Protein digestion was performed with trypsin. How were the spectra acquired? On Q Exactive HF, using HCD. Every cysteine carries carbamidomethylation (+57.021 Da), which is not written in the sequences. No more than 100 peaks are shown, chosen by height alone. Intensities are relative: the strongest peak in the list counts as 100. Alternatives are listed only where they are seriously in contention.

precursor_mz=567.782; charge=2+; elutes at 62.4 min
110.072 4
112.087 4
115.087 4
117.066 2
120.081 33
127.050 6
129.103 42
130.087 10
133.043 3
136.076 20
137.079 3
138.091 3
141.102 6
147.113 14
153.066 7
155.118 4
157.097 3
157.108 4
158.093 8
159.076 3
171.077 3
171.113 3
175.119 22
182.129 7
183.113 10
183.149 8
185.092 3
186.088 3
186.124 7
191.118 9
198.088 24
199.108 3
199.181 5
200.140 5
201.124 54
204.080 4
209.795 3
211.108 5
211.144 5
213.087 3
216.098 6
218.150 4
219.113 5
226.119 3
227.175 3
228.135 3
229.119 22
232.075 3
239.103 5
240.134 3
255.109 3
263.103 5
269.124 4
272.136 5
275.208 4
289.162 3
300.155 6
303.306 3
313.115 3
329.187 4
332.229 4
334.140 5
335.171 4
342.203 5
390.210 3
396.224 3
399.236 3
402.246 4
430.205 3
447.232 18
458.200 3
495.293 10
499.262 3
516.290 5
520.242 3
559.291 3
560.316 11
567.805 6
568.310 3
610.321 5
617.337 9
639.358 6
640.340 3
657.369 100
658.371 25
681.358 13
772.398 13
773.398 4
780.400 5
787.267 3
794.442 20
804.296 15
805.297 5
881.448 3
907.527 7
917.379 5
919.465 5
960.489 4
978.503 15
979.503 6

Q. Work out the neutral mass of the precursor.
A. First m/z − 1.00728, then × 2: 1133.549 Da.

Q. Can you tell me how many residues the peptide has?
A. The peptide has 11 residues.

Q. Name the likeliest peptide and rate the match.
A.
1) GSAFDPLGQSR (prob. 99%)

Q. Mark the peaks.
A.
112.087,R-NH3 immonium
117.066,a2
120.081,F immonium
127.050,b2-H2O
157.108,y1-H2O
158.093,y1-NH3
175.119,y1
198.088,b3-H2O
216.098,b3
329.187,y6++
334.140,internal-AFD
390.210,y3
396.224,internal-PLGQ
430.205,y4-NH3
447.232,y4
560.316,y5
639.358,y6-H2O
640.340,y6-NH3
657.369,y6
658.371,y6 M+1
772.398,y7
773.398,y7 M+1
919.465,y8
Likely also present: DLILADYGKK, 2+, precursor 568.32. Ions: y1 147.113, b2 229.119, y2 275.208, y3 332.229, b3 342.203, y4 495.293, y5 610.321, y6 681.358, y7 794.442, y8 907.527